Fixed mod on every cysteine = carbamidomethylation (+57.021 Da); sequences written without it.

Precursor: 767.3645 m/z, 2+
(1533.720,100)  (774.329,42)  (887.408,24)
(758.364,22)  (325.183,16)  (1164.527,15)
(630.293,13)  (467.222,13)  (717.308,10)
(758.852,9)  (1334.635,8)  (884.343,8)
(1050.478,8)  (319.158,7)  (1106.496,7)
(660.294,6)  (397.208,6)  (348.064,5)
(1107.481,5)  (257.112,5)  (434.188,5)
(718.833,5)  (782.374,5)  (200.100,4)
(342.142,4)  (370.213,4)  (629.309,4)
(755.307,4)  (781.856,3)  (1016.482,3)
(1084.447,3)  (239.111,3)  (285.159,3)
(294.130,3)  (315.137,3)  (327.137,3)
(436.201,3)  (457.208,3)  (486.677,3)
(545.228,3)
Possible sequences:
1. QAGINYIGGPEDGDK: 50%
2. QAGINYLGGPEDGDK: 50%
Assignments, taking the likeliest candidate: b2 (200.100), b3-H2O (239.111), int(GIN) (285.159), y3 (319.158), b4 (370.213), y4 (434.188), b5-NH3 (467.222), y5-H2O (545.228), b6-H2O (629.309), b6-NH3 (630.293), y6 (660.294), y7 (717.308), precursor-H2O++ (758.364), precursor-NH3++ (758.852), y8 (774.329), y9 (887.408), y10 (1050.478), y11 (1164.527), y13 (1334.635), precursor (1533.720)

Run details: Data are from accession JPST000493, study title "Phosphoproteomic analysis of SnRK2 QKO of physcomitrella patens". Enzymatic digestion was performed using trypsin. Data were collected on TripleTOF 5600.